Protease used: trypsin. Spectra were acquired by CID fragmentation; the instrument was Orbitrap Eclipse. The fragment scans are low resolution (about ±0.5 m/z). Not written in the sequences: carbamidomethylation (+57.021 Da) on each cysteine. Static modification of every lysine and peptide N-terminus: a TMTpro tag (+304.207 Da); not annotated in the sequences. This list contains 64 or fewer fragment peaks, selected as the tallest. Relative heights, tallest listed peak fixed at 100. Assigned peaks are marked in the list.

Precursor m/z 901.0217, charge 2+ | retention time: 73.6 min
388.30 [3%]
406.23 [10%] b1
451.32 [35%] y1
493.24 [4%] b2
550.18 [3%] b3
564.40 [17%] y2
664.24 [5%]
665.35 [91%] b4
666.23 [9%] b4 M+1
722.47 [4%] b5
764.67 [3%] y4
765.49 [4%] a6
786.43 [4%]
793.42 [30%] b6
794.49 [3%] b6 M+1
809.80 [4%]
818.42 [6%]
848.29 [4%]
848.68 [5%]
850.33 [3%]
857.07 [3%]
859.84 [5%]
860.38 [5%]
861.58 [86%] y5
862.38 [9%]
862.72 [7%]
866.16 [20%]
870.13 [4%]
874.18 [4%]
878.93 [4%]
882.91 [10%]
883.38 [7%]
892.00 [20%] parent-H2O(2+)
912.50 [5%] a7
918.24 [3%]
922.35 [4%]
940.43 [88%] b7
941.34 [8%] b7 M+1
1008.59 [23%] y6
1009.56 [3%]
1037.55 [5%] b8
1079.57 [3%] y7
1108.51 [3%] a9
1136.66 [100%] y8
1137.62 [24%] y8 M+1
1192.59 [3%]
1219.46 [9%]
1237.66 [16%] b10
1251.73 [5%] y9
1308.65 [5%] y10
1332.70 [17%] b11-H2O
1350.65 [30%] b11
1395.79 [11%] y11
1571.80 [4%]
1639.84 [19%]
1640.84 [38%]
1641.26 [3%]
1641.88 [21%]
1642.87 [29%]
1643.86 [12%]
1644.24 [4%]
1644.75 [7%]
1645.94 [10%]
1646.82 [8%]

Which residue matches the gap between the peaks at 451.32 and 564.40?
Peak-to-peak difference 113.08; matches leucine or isoleucine (L/I), residue mass 113.08.

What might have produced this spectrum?
1) TSGDGAFPVTIK [0.99]